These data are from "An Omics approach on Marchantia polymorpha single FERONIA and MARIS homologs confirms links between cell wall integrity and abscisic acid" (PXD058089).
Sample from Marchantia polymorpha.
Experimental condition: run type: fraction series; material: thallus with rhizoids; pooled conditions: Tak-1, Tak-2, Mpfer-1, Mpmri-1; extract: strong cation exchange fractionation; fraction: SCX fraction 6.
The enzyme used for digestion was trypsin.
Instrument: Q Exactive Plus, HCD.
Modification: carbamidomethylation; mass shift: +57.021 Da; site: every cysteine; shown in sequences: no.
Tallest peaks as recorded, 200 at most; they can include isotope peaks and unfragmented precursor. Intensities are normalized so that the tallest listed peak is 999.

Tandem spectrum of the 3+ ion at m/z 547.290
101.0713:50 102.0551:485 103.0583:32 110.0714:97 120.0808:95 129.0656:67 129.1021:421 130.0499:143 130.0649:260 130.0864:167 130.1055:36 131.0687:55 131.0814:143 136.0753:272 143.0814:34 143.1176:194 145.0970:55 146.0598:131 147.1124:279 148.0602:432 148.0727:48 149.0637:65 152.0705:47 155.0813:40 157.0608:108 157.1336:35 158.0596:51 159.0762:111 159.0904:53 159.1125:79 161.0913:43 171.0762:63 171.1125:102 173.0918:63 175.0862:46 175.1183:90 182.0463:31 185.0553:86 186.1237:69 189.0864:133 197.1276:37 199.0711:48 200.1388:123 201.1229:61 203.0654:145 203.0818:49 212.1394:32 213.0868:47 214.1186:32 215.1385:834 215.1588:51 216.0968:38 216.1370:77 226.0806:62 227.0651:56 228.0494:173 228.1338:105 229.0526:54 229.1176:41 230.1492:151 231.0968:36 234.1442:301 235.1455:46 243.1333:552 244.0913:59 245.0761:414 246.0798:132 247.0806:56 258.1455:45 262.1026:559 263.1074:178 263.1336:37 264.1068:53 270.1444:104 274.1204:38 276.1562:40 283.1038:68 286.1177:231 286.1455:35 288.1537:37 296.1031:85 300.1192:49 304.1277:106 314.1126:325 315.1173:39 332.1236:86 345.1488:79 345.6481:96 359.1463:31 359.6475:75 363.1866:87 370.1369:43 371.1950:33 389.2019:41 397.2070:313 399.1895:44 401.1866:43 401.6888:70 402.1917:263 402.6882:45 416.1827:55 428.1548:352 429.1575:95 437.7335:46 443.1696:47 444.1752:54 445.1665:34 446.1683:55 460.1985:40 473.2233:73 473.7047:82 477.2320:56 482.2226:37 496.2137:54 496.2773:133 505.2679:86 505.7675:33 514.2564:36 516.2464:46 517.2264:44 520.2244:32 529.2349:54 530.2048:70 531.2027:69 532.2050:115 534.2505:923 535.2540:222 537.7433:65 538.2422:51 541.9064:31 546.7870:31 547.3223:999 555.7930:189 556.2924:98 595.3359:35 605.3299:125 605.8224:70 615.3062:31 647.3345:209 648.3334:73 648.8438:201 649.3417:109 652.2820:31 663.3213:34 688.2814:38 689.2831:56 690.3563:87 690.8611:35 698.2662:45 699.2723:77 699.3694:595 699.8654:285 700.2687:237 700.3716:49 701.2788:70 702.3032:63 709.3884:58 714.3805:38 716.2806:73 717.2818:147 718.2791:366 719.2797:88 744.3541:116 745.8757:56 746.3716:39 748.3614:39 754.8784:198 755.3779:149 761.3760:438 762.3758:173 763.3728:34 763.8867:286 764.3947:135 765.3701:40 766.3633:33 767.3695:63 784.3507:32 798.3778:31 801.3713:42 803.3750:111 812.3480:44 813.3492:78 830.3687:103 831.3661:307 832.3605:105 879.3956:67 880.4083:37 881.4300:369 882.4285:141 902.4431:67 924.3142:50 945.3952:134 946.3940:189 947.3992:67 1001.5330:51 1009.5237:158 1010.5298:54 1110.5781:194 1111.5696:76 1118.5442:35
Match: IETSVTKGDNVVYSK
P(correct): 0.99
Formula: C71H118N18O26 | Calculated mass: 1638.8465 Da | Matched intensity: 32% | Bond coverage: 13 of 14 | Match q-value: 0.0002 | From protein: 20 kDa chaperonin, chloroplastic (AXG93_1040s1240, A0A176VF36) | Protein positions: 113-127 | Organism: Marchantia polymorpha | Measured neutral mass: 1638.848 Da
Peak annotations: 102.06 -> E immonium, 103.06 -> E immonium M+1, 129.10 -> y1-H2O+, 130.09 -> y1-NH3+, 136.08 -> Y immonium, 147.11 -> y1+, 215.14 -> a2+, 216.14 -> y2-H2O+, 234.14 -> y2+, 235.15 -> y2+ M+1, 243.13 -> b2+, 270.14 -> int. TSV-H2O, 288.15 -> int. TSV, 389.20 -> int. TSVT, 397.21 -> y3+, 496.28 -> y4+, 505.27 -> y9++, 505.77 -> y9++ M+1, 514.26 -> b10-H2O++, 555.79 -> y10++, 556.29 -> y10++ M+1, 595.34 -> y5+, 605.33 -> y11++, 648.84 -> y12++, 649.34 -> y12++ M+1, 690.36 -> y13-H2O++, 690.86 -> y13-H2O++ M+1, 699.37 -> y13++, 699.87 -> y13++ M+1, 700.37 -> y13++ M+2, 709.39 -> y6+, 754.88 -> y14-H2O++, 755.38 -> y14-H2O++ M+1, 763.89 -> y14++, 764.39 -> y14++ M+1, 881.43 -> y8+, 882.43 -> y8+ M+1, 1009.52 -> y9+, 1010.53 -> y9+ M+1, 1110.58 -> y10+